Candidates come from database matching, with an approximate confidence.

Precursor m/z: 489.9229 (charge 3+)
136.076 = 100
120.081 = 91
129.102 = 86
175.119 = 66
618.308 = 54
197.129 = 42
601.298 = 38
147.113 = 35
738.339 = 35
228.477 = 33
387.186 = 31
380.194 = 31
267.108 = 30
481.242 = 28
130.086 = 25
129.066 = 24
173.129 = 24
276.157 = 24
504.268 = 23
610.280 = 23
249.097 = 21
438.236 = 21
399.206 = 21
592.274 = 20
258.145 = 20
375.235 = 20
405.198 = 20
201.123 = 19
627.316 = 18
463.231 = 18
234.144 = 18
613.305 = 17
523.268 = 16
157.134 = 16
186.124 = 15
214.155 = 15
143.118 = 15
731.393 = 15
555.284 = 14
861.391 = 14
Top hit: NRASTAASSALGFSK - 0.90
Chemical formula: C61H102N20O22
Protein: Histone-lysine N-methyltransferase NSD2 (NSD2, O96028)
Location: 601-615
Taxon: Homo sapiens
Residues whose order the peaks leave open: N1-A6, A7-S8, S9-L11, G12-F13
Peak labels: 120.081 [immonium F], 129.102 [y1-H2O], 130.086 [y1-NH3], 147.113 [y1], 234.144 [y2], 380.194 [b8++], 438.236 [y4], 555.284 [y12-NH3++], 601.298 [b6]
Probably co-isolated: EHLTEQINVEEK (3+, m/z 490.25): 267.108 [b2], 276.157 [y2], 405.198 [y3], 481.242 [b4], 504.268 [y4], 610.280 [b5], 618.308 [y5], 731.393 [y6], 738.339 [b6]

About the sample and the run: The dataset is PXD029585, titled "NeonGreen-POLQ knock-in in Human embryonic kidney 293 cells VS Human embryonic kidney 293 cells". The biological source of the sample is Homo sapiens. Sample conditions: strain: HEK-293T; material: nuclear extract; extract: mNeonGreen-Trap immunoprecipitation. The digesting enzyme was trypsin. Tandem mass spectra were obtained on Orbitrap Exploris 480 by means of HCD fragmentation.